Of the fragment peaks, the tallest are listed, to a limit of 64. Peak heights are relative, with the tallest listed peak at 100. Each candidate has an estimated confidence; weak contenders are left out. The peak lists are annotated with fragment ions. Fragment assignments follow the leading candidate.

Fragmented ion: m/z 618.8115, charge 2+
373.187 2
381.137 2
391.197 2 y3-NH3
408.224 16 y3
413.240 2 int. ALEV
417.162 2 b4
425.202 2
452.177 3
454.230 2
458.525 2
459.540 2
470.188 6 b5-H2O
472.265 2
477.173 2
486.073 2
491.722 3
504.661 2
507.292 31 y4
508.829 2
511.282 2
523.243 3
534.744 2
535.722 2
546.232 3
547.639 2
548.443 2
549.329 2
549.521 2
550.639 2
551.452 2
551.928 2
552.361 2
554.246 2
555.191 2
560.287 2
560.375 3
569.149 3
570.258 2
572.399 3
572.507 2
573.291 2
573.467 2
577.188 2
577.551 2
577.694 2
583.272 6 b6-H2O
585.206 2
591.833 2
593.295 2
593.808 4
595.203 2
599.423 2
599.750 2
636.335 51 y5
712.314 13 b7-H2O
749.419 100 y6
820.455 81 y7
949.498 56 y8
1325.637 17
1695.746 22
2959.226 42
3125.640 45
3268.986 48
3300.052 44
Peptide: TGEEALEVFNK, confident, 99%
Mods: none | Theoretical neutral mass: 1235.6034 Da | Precursor error: +4.1 ppm | Intensity explained: 54% | Source protein: Small ribosomal subunit protein uS7 (rpsG, Q18CF5) | Protein's organism: Clostridioides difficile | Neutral mass: 1235.608 Da

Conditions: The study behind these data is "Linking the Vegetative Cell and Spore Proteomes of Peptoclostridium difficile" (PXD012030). Species: Clostridioides difficile 630. Experimental condition: strain: 630; method: 15N metabolic labelling; ZIC-HILIC fractionation; nanoLC FT-ICR MS/MS. Protease used: trypsin.